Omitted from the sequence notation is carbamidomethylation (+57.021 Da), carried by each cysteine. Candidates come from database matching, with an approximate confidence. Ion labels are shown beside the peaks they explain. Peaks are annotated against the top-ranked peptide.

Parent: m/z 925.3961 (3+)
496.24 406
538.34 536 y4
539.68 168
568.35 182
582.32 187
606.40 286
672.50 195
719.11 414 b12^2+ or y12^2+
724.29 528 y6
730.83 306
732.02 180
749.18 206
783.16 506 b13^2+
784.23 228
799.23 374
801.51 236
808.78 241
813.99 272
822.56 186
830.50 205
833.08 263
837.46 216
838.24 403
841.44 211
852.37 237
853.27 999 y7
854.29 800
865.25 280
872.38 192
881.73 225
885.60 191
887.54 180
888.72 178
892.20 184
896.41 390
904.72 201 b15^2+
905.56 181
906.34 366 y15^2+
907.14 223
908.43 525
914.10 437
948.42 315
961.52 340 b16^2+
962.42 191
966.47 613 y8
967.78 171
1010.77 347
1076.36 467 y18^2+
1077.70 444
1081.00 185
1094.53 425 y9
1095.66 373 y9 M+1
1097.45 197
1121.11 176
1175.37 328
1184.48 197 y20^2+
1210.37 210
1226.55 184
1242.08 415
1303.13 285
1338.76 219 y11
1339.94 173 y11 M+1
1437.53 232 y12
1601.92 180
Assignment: YEDESLNLGDYVEDQIESVTFDR + a calcium ion in place of two protons (+37.947 Da) (site open)
Probability: 90%
Next best: -
Protein match: Transcription termination/antitermination protein NusA (nusA, P0AFF8); Protein positions: 82-104

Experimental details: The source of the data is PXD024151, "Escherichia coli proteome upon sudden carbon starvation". Taxonomy: Escherichia coli. Sample details: material: cells. The sample was digested using trypsin. The mass spectrometer used was LTQ Orbitrap Elite, with CID as the fragmentation method. The fragment scans are low resolution (about ±0.5 m/z).